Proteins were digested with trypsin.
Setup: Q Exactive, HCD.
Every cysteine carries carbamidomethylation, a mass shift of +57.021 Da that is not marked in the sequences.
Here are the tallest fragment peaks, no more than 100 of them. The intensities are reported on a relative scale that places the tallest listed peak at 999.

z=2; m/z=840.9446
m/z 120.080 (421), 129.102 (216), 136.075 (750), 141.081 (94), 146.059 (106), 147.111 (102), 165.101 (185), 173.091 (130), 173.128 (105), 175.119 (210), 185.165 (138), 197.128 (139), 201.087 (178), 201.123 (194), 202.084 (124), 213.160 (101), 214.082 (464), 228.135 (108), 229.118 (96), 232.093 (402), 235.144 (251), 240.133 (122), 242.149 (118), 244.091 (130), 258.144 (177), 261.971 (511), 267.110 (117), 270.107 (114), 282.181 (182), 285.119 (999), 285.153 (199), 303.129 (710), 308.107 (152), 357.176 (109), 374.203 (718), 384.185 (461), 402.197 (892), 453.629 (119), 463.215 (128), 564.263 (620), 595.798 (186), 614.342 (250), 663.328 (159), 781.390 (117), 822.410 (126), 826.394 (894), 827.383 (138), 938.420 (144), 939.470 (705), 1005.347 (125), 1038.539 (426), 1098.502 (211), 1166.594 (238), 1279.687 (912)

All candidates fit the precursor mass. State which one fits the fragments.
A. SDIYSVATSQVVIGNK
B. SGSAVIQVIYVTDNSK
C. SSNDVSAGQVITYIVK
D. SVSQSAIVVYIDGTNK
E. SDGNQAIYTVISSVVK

Answer: B
Matched ions (b and y): 1 for A, 12 for B, 1 for C, 3 for D and 1 for E.

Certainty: almost certain
Peak annotations: y1-H2O (129.102); immonium Y (136.075); y1 (147.111); internal VT-CO (173.128); internal VI-CO (185.165); internal VT (201.123); internal NS (202.084); internal VI (213.160); b3-H2O (214.082); internal QV (228.135); b3 (232.093); internal SAV-H2O (240.133); internal IQ (242.149); internal SAV (258.144); b4-H2O (285.119); b4 (303.129); a5 (374.203); b5-H2O (384.185); b5 (402.197); y4 (463.215); y5 (564.263); y6 (663.328); y7 (826.394); y8 (939.470); y9 (1038.539); y10 (1166.594); y11 (1279.687)